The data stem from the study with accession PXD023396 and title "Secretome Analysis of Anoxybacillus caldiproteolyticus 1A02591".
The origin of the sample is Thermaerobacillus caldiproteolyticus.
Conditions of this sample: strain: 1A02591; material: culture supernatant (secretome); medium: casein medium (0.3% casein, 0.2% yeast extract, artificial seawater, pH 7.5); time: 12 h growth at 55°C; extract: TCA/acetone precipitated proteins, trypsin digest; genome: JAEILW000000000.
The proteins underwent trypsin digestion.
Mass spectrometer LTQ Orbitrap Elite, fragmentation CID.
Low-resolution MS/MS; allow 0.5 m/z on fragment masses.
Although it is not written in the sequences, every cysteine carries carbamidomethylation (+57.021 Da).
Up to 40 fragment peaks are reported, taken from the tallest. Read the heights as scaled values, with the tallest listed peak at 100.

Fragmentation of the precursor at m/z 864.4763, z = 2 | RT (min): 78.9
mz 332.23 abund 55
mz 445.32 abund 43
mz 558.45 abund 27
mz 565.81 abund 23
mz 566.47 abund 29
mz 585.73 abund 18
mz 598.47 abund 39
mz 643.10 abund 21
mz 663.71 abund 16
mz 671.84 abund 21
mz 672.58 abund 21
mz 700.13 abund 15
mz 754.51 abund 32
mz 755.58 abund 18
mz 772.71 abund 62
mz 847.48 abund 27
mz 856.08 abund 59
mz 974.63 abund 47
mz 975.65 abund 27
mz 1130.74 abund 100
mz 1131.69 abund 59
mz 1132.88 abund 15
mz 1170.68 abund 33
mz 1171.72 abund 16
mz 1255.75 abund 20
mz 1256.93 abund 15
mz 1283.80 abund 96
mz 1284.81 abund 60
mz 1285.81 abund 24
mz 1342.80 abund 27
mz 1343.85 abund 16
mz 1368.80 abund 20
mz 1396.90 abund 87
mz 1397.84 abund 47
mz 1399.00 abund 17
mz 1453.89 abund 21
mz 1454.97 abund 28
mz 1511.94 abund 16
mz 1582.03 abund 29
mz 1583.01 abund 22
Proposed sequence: ALSNPDRPFTAIIGGAK [0.99]
Modified residues: none
Formula: C77H126N22O23
Calculated mass: 1726.9366 Da
Mass error: +0.8 ppm
Explained intensity: 77%
Residues whose order the peaks leave open: A1-L2, S3-N4, P5-D6, P8-A11, G15-A16
Ion assignments:
mz 332.23 abund 55 y(4)
mz 445.32 abund 43 y(5)
mz 558.45 abund 27 y(6)
mz 565.81 abund 23 y(11)(2+)
mz 566.47 abund 29 none
mz 585.73 abund 18 none
mz 598.47 abund 39 b(6)
mz 643.10 abund 21 none
mz 663.71 abund 16 none
mz 671.84 abund 21 y(13)(2+)
mz 672.58 abund 21 none
mz 700.13 abund 15 none
mz 754.51 abund 32 b(7)
mz 755.58 abund 18 b(7) 13C
mz 772.71 abund 62 y(15)(2+)
mz 847.48 abund 27 none
mz 856.08 abund 59 none
mz 974.63 abund 47 y(10)
mz 975.65 abund 27 y(10) 13C
mz 1130.74 abund 100 y(11)
mz 1131.69 abund 59 y(11) 13C
mz 1132.88 abund 15 none
mz 1170.68 abund 33 b(11)
mz 1171.72 abund 16 b(11) 13C
mz 1255.75 abund 20 a(12)
mz 1256.93 abund 15 none
mz 1283.80 abund 96 b(12)
mz 1284.81 abund 60 b(12) 13C
mz 1285.81 abund 24 none
mz 1342.80 abund 27 y(13)
mz 1343.85 abund 16 y(13) 13C
mz 1368.80 abund 20 a(13)
mz 1396.90 abund 87 b(13)
mz 1397.84 abund 47 b(13) 13C
mz 1399.00 abund 17 none
mz 1453.89 abund 21 b(14)
mz 1454.97 abund 28 none
mz 1511.94 abund 16 none
mz 1582.03 abund 29 b(16)
mz 1583.01 abund 22 b(16) 13C